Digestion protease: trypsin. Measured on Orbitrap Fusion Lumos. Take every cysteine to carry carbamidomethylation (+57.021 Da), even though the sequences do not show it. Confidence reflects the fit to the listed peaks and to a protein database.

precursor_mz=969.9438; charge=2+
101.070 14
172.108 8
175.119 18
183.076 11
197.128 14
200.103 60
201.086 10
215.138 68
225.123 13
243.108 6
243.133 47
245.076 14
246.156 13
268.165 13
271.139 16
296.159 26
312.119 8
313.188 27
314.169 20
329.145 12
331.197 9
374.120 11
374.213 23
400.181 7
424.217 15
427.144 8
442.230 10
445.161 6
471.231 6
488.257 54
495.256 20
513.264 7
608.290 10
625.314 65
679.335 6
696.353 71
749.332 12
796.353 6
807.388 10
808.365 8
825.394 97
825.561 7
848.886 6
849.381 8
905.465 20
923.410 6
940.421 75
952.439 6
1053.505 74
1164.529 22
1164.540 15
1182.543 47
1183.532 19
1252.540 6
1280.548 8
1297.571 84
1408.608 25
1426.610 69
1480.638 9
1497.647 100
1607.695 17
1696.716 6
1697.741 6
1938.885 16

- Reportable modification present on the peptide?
  No.

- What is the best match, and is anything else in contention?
  ELAQAEDELDEAHNQAR (0.99)

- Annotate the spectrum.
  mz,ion
101.070,immonium Q
172.108,int AQ-CO
175.119,y1
183.076,int AE-H2O
200.103,int AQ
201.086,int AE
215.138,a2
225.123,b2-H2O
243.108,int NQ
243.133,b2
245.076,int ED
246.156,y2
271.139,int AQA
296.159,b3-H2O
313.188,int LAQ
314.169,b3
329.145,int QAE
374.120,int EDE
374.213,y3
400.181,int AQAE
424.217,b4-H2O
442.230,b4
471.231,y4-NH3
488.257,y4
495.256,b5-H2O
513.264,b5
608.290,y5-NH3
625.314,y5
696.353,y6
749.332,y13++
807.388,y7-H2O
808.365,y7-NH3
825.394,y7
848.886,y15++
849.381,y15++ M+1
940.421,y8
1053.505,y9
1164.540,y10-H2O
1182.543,y10
1280.548,y11-NH3
1297.571,y11
1408.608,y12-H2O
1426.610,y12
1480.638,y13-NH3
1497.647,y13
1607.695,y14-H2O
1938.885,p

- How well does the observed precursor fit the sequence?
  Compared with the calculated m/z (969.9430), the error amounts to +0.8 ppm.